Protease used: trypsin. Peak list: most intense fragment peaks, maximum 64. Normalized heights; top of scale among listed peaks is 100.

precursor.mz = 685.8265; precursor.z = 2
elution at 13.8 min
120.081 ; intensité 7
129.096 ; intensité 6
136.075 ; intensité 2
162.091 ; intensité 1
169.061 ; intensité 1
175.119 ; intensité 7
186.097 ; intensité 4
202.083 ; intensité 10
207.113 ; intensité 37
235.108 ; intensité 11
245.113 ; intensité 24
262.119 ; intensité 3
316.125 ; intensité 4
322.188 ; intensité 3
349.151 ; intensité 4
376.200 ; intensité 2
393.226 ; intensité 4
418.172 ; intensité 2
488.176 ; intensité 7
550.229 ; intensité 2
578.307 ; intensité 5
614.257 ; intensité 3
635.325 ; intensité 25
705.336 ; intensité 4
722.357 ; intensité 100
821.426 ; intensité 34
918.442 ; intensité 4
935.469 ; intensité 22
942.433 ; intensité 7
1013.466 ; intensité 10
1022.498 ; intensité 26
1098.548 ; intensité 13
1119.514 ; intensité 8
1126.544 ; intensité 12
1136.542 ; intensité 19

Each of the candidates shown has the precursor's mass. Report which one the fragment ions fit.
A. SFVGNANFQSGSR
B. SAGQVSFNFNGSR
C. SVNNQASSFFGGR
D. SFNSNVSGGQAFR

D, i.e. SFNSNVSGGQAFR. b and y ion matches: 3 for A, 1 for B, 1 for C and 13 for D.

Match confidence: secure
Fragment matches: y1 (175.119), y2 (322.188), y3 (393.226), y5 (578.307), y6 (635.325), y7 (722.357), y8 (821.426), y9 (935.469), y10 (1022.498), y11 (1136.542), b2 (235.108), b3 (349.151), b5 (550.229), y3-17 (376.200), y7-17 (705.336), y9-17 (918.442), y11-17 (1119.514), b4-18 (418.172), a2 (207.113), NS internal (202.083), FN internal (262.119), NSN internal (316.125), immonium F (120.081)